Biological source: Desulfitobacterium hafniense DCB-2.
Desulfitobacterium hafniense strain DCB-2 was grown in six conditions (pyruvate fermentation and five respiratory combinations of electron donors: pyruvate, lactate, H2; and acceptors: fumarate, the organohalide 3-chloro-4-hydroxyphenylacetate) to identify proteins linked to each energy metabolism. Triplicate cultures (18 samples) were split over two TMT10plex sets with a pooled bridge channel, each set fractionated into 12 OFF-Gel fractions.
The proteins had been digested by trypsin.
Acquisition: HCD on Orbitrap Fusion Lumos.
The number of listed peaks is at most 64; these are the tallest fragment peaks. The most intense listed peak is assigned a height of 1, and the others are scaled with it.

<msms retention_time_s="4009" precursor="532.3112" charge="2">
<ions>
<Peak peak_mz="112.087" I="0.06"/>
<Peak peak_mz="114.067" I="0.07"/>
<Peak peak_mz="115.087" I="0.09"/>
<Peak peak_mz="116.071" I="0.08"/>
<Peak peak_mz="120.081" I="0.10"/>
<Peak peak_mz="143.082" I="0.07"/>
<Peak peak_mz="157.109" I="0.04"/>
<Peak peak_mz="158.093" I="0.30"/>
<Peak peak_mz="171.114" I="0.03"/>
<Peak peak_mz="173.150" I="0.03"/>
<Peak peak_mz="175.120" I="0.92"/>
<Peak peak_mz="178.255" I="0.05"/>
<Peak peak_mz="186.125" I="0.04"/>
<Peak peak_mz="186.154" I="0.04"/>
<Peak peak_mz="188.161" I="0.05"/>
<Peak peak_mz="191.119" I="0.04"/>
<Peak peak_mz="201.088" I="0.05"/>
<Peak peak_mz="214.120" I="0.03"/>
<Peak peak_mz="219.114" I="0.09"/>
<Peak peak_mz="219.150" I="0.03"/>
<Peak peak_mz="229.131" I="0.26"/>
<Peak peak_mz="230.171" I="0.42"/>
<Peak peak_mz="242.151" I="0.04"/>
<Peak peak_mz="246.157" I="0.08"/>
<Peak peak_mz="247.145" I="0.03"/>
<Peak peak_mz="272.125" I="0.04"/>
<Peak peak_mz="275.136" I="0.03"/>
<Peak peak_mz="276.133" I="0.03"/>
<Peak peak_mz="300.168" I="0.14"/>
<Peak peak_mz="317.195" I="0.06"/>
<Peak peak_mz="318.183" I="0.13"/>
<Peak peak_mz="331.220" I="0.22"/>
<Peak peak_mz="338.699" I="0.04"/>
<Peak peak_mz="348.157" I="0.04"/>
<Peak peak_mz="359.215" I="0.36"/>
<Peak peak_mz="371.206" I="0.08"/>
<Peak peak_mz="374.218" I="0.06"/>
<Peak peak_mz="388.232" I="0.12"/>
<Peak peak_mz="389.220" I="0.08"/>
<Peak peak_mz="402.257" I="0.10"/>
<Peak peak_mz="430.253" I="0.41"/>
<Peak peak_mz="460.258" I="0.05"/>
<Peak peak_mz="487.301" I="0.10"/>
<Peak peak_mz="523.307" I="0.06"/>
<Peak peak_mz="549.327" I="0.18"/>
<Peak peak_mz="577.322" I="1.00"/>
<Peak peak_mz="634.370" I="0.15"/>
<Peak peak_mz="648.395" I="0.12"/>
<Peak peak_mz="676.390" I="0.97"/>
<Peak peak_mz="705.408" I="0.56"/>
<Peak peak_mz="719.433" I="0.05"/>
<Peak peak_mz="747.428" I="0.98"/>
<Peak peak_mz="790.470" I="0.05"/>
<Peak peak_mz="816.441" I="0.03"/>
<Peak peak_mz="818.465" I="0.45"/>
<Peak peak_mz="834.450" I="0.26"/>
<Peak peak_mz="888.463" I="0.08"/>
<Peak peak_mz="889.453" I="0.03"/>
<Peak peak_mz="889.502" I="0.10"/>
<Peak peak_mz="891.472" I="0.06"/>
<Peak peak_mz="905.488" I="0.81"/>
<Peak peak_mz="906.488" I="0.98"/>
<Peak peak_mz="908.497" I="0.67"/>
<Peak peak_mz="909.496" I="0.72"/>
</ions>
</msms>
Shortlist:
  [TMT6plex]-EAFVAAAR, probability 99%
Formula: C45[13C]4H79N12[15N]O13
Calculated mass: 1062.6025 Da
Mass error: +5.0 ppm
Matched intensity: 68%
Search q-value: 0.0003
Source protein: Fructose-1,6-bisphosphate aldolase, class II (Dhaf_4839, B8FZ82)
Position in protein: 237-244
Organism: Desulfitobacterium hafniense
Observed mass: 1062.608 Da
Order not fixed by the main ion series: none
Annotation: immonium R-NH3 at 112.087; internal-AA-CO at 115.087; immonium F at 120.081; internal-AA at 143.082; y1-H2O at 157.109; y1-NH3 at 158.093; internal-VA at 171.114; y1 at 175.120; internal-AF-CO at 191.119; internal-AAA at 214.120; internal-AF at 219.114; internal-FV-CO at 219.150; y2-NH3 at 229.131; whole tag at 230.171; internal-VAA at 242.151; y2 at 246.157; internal-FV at 247.145; y3-NH3 at 300.168; y3 at 317.195; internal-AFV at 318.183; a1 at 331.220; b1 at 359.215; y4-NH3 at 371.206; y4 at 388.232; internal-AFVA at 389.220; a2 at 402.257; b2 at 430.253; y5 at 487.301; parent-H2O^2 at 523.307; a3 at 549.327; b3 at 577.322; y6 at 634.370; a4 at 648.395; b4 at 676.390; y7 at 705.408; a5 at 719.433; b5 at 747.428; a6 at 790.470; b6 at 818.465; b7 at 889.502